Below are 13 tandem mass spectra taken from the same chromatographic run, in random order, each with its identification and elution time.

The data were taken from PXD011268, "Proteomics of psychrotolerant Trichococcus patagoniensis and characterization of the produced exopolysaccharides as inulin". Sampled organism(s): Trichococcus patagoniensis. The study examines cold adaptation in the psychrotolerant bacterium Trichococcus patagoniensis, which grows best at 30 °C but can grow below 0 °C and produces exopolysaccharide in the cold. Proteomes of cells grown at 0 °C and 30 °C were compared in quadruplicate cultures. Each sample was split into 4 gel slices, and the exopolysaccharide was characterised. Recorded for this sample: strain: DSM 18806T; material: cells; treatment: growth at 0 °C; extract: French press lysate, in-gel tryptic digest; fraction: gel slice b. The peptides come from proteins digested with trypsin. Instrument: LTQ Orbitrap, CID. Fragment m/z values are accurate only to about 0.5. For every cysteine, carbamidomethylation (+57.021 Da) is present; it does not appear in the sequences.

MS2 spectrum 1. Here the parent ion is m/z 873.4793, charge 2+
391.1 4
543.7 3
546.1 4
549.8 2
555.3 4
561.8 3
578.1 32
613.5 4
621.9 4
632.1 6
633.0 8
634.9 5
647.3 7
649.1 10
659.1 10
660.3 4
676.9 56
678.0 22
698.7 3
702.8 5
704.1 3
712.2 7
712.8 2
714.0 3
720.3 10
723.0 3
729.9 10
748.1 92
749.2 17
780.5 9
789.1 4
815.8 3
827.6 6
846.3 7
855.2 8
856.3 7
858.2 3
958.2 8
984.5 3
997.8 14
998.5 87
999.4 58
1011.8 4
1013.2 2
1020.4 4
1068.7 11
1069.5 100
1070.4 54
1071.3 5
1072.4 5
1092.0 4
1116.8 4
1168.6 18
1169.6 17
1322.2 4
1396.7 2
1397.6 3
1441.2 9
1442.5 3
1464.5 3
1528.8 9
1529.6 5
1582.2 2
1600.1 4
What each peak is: 1069.5: y_10, 748.1: b_7, 998.5: y_9, 999.4: y_9 M+1, 676.9: b_6, 1070.4: y_10 M+1, 578.1: b_5, 678.0: b_6 M+1, 1168.6: y_11, 749.2: b_7 M+1, 1169.6: y_11 M+1, 720.3: a_7, 649.1: a_6, 659.1: b_6-H2O, 780.5: y_14^2+, 1528.8: b_14, 958.2: b_9, 1529.6: b_14 M+1, 546.1: y_5, 660.3: b_6-H2O M+1, 698.7: y_13^2+, 1397.6: y_13 M+1, 1396.7: y_13
Putative IDs:
* DAYDLVAPILEQISAK: 99%
Eluted at 56.5 min

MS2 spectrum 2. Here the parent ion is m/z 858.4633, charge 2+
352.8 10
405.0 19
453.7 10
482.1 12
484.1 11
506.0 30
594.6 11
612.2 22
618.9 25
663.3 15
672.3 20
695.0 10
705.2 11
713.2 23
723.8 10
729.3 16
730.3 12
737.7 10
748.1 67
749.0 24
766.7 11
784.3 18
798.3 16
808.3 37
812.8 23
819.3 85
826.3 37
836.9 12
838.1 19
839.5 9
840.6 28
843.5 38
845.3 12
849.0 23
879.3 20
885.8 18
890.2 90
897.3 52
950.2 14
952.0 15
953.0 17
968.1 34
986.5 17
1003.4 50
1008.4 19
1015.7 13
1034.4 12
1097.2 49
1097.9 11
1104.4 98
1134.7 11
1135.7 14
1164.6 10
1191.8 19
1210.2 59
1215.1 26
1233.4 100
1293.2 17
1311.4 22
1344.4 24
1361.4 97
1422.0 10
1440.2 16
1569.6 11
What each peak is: 1233.4: y_11, 1104.4: y_10, 1361.4: y_12, 890.2: y_8, 819.3: y_7, 748.1: y_6, 1210.2: b_12, 897.3: b_9, 1003.4: y_9, 1097.2: b_11, 808.3: b_8-H2O, 826.3: b_8, 968.1: b_10, 506.0: y_4, 618.9: y_5, 749.0: y_6 M+1, 1344.4: y_12-NH3, 713.2: b_7, 612.2: b_6, 1311.4: b_13, 879.3: b_9-H2O, 405.0: y_3, 950.2: b_10-H2O, 1569.6: b_15, 737.7: y_13^2+, 695.0: b_7-H2O
Putative IDs:
* LGAIQETLAAEITEEK: 99%
Eluted at 39.5 min

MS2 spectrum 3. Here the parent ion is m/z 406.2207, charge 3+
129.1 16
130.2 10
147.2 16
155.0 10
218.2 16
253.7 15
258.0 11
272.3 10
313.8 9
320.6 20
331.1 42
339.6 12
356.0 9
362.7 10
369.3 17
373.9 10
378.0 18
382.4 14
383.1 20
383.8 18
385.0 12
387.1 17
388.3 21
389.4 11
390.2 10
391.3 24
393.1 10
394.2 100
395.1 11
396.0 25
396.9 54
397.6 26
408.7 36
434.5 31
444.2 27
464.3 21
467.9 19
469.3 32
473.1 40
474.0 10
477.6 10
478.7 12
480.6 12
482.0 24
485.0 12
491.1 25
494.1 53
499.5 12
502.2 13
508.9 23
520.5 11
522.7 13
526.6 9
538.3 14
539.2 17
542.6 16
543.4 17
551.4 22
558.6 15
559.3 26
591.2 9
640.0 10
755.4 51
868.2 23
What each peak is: 331.1: y_3, 473.1: y_8^2+, 408.7: y_7^2+, 444.2: y_4, 559.3: y_5, 508.9: y_9^2+, 383.1: b_4-H2O, 387.1: b_7^2+, 218.2: y_2
Putative IDs:
* EAAEKEDLIAK: 99%
Eluted at 14.4 min

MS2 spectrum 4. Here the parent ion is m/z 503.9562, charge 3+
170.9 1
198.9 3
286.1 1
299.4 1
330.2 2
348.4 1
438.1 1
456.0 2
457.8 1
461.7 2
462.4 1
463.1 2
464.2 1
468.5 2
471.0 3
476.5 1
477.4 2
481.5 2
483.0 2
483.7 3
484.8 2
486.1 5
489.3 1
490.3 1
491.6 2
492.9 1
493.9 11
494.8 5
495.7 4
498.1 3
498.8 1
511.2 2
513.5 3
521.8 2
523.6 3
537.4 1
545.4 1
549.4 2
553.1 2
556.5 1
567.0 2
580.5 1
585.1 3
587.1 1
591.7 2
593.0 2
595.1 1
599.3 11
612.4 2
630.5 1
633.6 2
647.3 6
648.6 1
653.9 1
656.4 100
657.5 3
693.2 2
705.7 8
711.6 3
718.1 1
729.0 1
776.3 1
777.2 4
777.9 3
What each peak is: 656.4: y_11^2+ or b_6, 591.7: y_10^2+
Putative IDs:
* VVERGDHETLVKK: 95%
Eluted at 7.5 min

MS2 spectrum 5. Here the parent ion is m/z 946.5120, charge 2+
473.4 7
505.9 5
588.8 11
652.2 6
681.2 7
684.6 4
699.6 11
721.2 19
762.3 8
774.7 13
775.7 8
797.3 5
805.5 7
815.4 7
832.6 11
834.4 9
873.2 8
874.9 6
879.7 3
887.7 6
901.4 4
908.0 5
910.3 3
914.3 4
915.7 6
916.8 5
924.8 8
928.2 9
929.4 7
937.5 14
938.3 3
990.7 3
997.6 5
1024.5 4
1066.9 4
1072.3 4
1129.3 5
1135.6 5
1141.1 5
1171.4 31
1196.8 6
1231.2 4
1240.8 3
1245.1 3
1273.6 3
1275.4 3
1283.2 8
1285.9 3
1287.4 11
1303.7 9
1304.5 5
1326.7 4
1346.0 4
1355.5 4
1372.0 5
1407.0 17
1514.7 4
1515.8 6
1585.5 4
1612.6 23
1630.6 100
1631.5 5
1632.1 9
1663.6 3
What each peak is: 1630.6: b_14, 1171.4: y_10, 1612.6: b_14-H2O, 721.2: b_6, 937.5: precursor-H2O^2+, 832.6: y_14^2+, 834.4: b_7, 1303.7: b_11, 1515.8: b_13, 1631.5: b_14 M+1, 1304.5: b_11 M+1
Putative IDs:
* MPYITDILAREVLDSR: 99%
Eluted at 52.1 min

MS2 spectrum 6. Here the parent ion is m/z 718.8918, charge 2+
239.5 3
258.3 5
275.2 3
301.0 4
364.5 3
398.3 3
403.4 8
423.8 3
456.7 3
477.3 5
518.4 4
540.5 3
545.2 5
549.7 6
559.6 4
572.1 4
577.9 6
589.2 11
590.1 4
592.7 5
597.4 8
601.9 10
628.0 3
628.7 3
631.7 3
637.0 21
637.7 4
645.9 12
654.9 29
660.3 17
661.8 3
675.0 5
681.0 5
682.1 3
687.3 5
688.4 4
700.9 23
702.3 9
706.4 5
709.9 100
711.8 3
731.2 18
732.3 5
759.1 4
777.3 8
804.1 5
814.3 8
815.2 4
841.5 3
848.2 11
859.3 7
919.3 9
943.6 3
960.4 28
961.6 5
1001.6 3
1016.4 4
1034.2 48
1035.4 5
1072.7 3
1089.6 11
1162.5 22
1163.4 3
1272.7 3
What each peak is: 709.9: precursor-H2O^2+, 1034.2: b_10, 960.4: y_9, 1162.5: b_11, 731.2: y_7, 660.3: y_6, 645.9: b_12^2+, 1089.6: y_10, 848.2: b_8, 589.2: y_5, 601.9: y_11^2+, 919.3: b_9, 777.3: b_7, 859.3: y_8, 1035.4: b_10 M+1, 477.3: b_4, 732.3: y_7 M+1, 706.4: b_6, 961.6: y_9 M+1, 545.2: y_10^2+, 572.1: y_5-NH3, 590.1: y_5 M+1, 1016.4: b_10-H2O, 1163.4: b_11 M+1, 841.5: y_8-H2O
Putative IDs:
* YAIETKAAADKQK: 99%
Eluted at 11.1 min

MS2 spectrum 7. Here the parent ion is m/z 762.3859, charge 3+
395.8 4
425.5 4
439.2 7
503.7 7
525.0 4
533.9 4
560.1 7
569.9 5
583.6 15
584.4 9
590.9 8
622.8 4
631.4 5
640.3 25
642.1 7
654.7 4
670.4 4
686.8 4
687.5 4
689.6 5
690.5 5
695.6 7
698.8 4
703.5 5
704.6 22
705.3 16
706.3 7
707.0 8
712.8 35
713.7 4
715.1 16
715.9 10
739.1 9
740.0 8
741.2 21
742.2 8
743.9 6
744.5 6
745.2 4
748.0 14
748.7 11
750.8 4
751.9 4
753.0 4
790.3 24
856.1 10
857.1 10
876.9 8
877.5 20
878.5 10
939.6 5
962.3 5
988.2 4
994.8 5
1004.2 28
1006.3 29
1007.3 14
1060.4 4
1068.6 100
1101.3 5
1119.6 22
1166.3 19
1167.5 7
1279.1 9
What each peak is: 1068.6: b_19^2+, 712.8: b_19^3+, 1006.3: y_8, 1004.2: b_18^2+, 640.3: b_12^2+, 790.3: y_6, 1119.6: y_9, 741.2: b_7, 1166.3: b_11, 705.3: b_13^2+, 715.1: y_12^2+, 583.6: b_11^2+, 1007.3: y_8 M+1, 748.7: b_14^2+, 742.2: b_7 M+1, 1167.5: b_11 M+1, 503.7: y_8^2+, 939.6: b_17^2+
Putative IDs:
* AKDITIVDPNVIESPEREEM: 99%
Eluted at 32.8 min

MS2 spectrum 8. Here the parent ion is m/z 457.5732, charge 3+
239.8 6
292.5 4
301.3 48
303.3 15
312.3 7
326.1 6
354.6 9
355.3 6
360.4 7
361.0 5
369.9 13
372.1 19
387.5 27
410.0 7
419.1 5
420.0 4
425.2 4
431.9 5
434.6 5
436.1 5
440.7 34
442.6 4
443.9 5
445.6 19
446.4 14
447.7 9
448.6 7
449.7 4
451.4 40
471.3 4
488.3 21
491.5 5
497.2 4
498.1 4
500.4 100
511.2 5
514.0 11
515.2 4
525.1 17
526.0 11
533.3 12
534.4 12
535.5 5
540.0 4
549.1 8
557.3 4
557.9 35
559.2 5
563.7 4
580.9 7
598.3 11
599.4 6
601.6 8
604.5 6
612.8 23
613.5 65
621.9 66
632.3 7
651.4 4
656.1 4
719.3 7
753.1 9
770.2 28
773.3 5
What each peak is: 500.4: y_9^2+, 621.9: y_11^2+, 301.3: y_5^2+, 557.9: y_10^2+, 770.2: b_7, 387.5: y_7^2+, 612.8: b_11^2+ or y_11-H2O^2+, 488.3: y_4, 372.1: b_3, 598.3: b_5, 601.6: y_5, 599.4: b_5 M+1, 773.3: y_7
Putative IDs:
* KQDPEGDLGRQK: 99%
Eluted at 9.2 min

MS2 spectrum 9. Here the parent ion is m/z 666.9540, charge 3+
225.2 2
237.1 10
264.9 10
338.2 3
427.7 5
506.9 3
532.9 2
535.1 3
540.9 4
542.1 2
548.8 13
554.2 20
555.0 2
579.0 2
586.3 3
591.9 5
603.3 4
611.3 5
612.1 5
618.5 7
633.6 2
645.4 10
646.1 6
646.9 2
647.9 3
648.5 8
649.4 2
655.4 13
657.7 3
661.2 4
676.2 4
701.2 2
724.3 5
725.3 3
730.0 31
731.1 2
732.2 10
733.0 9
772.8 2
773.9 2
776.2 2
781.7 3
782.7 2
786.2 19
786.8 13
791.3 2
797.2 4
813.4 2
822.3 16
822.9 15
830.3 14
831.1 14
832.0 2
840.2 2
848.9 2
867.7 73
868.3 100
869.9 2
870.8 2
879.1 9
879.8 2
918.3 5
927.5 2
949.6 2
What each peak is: 868.3: y_13^2+, 730.0: y_11^2+ or b_11^2+, 786.2: y_12^2+, 264.9: b_2, 237.1: a_2, 648.5: y_10^2+
Putative IDs:
* TYYIYNVCDHEACYK: 99%
Eluted at 27.5 min

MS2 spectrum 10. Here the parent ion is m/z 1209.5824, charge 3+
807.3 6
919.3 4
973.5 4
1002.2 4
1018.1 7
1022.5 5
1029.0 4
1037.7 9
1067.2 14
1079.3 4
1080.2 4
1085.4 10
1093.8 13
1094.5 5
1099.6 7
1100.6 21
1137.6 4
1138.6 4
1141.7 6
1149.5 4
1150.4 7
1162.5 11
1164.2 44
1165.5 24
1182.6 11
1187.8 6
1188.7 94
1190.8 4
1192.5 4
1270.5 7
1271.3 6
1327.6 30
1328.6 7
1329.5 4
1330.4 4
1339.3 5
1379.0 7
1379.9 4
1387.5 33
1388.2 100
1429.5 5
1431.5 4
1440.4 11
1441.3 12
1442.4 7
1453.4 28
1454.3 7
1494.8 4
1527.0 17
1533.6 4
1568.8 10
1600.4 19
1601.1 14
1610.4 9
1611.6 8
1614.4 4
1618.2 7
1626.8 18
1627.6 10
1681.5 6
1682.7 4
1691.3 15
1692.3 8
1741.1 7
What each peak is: 1388.2: b_26^2+, 1164.2: y_10, 1387.5: y_25^2+, 1327.6: y_11, 1453.4: y_26^2+, 1600.4: y_28^2+, 1626.8: b_30^2+, 1527.0: y_27^2+, 1691.3: b_31^2+, 1067.2: y_9, 1093.8: b_21^2+, 1441.3: y_12 M+1, 1440.4: y_12, 1568.8: b_29^2+, 1610.4: y_14, 1037.7: b_20^2+, 1611.6: y_14 M+1, 1270.5: y_23^2+, 1328.6: y_11 M+1, 1150.4: b_22^2+, 1681.5: y_15, 1429.5: b_13, 1682.7: y_15 M+1, 1614.4: b_15, 1533.6: b_28^2+
Putative IDs:
* AAADVFM(+15.99)MPHDQVGQMAEAGLLYPNTKYADEVK: 90%
* AAADVFMM(+15.99)PHDQVGQMAEAGLLYPNTKYADEVK: 10%
Eluted at 41.1 min

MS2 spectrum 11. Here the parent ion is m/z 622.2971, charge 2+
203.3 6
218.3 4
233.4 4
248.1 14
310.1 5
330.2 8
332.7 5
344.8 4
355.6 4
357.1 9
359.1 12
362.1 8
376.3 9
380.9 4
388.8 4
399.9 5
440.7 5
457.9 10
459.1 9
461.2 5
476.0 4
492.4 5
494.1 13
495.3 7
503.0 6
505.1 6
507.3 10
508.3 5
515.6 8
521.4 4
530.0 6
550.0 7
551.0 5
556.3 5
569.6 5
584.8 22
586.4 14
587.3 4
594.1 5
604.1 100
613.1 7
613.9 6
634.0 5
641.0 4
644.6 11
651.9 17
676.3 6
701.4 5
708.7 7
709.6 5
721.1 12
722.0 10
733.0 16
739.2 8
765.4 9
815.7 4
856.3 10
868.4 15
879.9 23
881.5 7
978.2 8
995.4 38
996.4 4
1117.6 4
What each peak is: 995.4: y_8, 868.4: b_7, 248.1: y_2, 359.1: y_3-NH3, 765.4: y_6, 376.3: y_3, 739.2: b_6, 505.1: y_4, 440.7: y_7^2+, 461.2: b_4-H2O
Putative IDs:
* TFDDLFEQTK: 99%
Eluted at 35.4 min

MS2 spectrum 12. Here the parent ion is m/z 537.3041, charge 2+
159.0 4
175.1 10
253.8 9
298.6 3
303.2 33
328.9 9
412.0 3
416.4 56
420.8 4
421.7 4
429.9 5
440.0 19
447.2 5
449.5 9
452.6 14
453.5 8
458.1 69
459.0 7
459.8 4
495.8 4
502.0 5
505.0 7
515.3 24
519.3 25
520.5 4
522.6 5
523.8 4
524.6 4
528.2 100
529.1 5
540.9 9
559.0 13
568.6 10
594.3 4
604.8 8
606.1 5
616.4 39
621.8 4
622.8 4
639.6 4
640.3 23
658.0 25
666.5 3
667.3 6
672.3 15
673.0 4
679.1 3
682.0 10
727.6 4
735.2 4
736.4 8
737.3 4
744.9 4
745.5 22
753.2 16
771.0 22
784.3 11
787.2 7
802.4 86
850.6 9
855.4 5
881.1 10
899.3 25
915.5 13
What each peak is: 528.2: precursor-H2O^2+, 802.4: y_7, 458.1: b_5, 416.4: y_3, 616.4: y_5, 303.2: y_2, 899.3: b_9, 515.3: y_4, 640.3: b_7-H2O, 745.5: y_6, 440.0: b_5-H2O, 559.0: b_6, 915.5: y_8, 784.3: y_7-H2O, 175.1: y_1, 328.9: b_4, 459.0: b_5 M+1, 159.0: b_2
Putative IDs:
* ASIGETVLQR: 99%
Eluted at 23.5 min

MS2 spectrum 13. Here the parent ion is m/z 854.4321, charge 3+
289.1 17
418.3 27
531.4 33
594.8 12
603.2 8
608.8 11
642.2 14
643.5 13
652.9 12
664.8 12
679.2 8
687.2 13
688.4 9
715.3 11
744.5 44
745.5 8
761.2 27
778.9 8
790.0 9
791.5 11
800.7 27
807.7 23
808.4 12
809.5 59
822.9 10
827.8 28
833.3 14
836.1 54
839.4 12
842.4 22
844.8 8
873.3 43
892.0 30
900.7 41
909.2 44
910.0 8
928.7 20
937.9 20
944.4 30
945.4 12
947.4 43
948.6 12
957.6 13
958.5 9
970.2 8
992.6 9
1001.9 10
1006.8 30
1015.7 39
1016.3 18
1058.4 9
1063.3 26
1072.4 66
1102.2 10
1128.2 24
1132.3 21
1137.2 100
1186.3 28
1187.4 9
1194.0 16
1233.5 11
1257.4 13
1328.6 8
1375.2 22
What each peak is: 1137.2: b_23^2+, 1072.4: y_11, 809.5: b_16^2+, 744.5: y_8, 909.2: b_18^2+, 873.3: y_9, 947.4: b_8, 900.7: y_19^2+, 1015.7: b_21^2+, 531.4: y_5 or b_10^2+, 1006.8: b_21-H2O^2+, 944.4: y_10, 892.0: y_19-H2O^2+, 1186.3: y_12, 418.3: y_4, 761.2: b_7, 1128.2: b_23-H2O^2+, 807.7: y_18^2+, 1132.3: b_11, 937.9: b_19^2+, 289.1: y_3, 1194.0: b_25^2+, 687.2: y_7, 1257.4: y_13, 957.6: y_20^2+ or b_20-H2O^2+, 945.4: y_10 M+1, 664.8: y_14^2+, 652.9: b_13^2+, 1233.5: b_12, 715.3: y_15^2+, 1187.4: y_12 M+1, 844.8: b_17^2+, 1328.6: y_14, 679.2: b_14-H2O^2+
Putative IDs:
* GLSKDFLWGGATAANQAEGGVLEGGR: 99%
Eluted at 39.0 min